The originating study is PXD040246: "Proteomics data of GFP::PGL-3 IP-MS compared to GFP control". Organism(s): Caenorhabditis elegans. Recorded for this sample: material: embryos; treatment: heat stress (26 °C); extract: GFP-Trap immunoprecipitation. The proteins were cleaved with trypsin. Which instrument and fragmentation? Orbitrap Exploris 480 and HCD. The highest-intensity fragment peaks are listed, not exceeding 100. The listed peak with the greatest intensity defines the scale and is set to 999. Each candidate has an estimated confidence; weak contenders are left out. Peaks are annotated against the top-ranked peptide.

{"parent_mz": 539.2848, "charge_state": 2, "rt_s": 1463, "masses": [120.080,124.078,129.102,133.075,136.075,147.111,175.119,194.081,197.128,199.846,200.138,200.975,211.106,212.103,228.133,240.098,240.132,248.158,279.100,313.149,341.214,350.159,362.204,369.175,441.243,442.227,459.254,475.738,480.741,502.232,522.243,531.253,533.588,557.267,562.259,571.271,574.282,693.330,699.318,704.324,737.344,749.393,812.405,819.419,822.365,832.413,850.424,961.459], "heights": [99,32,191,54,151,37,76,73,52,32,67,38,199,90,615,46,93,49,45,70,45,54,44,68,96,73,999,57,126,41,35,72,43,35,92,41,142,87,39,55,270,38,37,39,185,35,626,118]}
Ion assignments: y1 (147.111) | y2 (248.158) | y3 (362.204) | y4 (459.254) | y5 (574.282) | y6 (737.344) | y6 2+ (369.175) | y7 (850.424) | b2 (228.133) | b3 (341.214) | y1-H2O (129.102) | y4-H2O (441.243) | y4-NH3 (442.227) | y7-H2O (832.413) | y8-NH3 (961.459) | y8-H2O 2+ (480.741) | b2-NH3 (211.106) | b6-NH3 (699.318) | a2 (200.138) | internal-PN (212.103) | internal-PNT (313.149) | imm(Y) (136.075)
What it could be:
  VQLYDPNTK, 0.99
Precursor error: +4.5 ppm; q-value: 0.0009; Residues whose order the peaks leave open: V1-Q2